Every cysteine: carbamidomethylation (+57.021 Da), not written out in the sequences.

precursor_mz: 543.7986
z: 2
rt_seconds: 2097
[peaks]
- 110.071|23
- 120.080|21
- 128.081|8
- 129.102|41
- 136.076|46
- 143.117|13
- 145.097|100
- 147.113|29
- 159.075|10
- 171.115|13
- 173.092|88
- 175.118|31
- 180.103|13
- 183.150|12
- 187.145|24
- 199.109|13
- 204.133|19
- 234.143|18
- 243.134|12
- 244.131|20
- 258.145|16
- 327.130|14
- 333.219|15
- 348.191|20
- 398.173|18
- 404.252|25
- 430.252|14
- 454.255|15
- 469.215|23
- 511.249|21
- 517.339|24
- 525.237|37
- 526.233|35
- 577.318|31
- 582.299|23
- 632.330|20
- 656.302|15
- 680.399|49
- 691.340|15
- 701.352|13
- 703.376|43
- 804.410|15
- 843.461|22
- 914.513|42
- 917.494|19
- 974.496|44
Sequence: TAAYYIAVSK
Confidence: 99%
Chemical formula: C51H79N11O15
Backbone bonds with an ion: 8 of 9
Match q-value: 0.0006
Order not fixed by the main ion series: T1-A2
Annotation:
- 129.102: y1-H2O+
- 136.076: Y immonium
- 143.117: int. AV-CO
- 145.097: a2+
- 147.113: y1+
- 171.115: int. AV
- 173.092: b2+
- 234.143: y2+
- 244.131: b3+
- 258.145: int. AVS
- 333.219: y3+
- 348.191: int. YIA
- 398.173: int. AYY
- 404.252: y4+
- 517.339: y5+
- 680.399: y6+
- 843.461: y7+
- 914.513: y8+

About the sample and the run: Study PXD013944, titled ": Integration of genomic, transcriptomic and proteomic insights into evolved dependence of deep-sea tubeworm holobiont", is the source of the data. Experimental condition: organism: Paraescarpia echinospica with endosymbiont; material: trophosome; setting: deep-sea cold seep. Enzymatic digestion was performed using trypsin. Data acquired on LTQ Orbitrap.